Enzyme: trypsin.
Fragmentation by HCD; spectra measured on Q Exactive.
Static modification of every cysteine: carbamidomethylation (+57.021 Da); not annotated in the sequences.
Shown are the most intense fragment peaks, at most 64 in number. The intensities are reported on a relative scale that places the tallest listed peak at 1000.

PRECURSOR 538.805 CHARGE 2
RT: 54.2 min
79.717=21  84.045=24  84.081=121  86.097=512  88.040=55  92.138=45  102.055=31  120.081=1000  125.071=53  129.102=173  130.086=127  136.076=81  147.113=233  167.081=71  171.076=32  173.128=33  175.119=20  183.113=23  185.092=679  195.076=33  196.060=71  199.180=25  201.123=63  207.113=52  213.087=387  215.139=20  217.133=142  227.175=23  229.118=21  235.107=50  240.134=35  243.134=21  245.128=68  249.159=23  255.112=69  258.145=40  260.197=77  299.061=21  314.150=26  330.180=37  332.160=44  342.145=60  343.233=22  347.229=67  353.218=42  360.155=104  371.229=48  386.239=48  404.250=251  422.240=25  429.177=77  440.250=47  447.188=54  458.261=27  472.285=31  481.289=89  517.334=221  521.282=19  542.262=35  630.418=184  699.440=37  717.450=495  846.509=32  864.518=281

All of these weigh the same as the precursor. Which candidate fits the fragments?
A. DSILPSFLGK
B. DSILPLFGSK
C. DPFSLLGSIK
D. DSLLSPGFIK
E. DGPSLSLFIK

Answer: C, DPFSLLGSIK.

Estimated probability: 0.99
Fragment ions: imm(K-NH3) = 84.081 | imm(L/I) = 86.097 | a1 = 88.040 | imm(F) = 120.081 | y1-H2O = 129.102 | y1-NH3 = 130.086 | y1 = 147.113 | int SL-CO = 173.128 | int SL-H2O = 183.113 | a2 = 185.092 | b2-H2O = 195.076 | int LL-CO = 199.180 | int SL = 201.123 | int FS-CO = 207.113 | b2 = 213.087 | int PF-CO = 217.133 | int LL = 227.175 | int FS = 235.107 | int LGS-H2O = 240.134 | int PF = 245.128 | int LGS = 258.145 | y2 = 260.197 | a3 = 332.160 | b3-H2O = 342.145 | y3 = 347.229 | b3 = 360.155 | int SLLG = 371.229 | y4-H2O = 386.239 | y4 = 404.250 | b4-H2O = 429.177 | b4 = 447.188 | y9-H2O^2 = 472.285 | y9^2 = 481.289 | y5 = 517.334 | b5-H2O = 542.262 | y6 = 630.418 | y7-H2O = 699.440 | y7 = 717.450 | y8-H2O = 846.509 | y8 = 864.518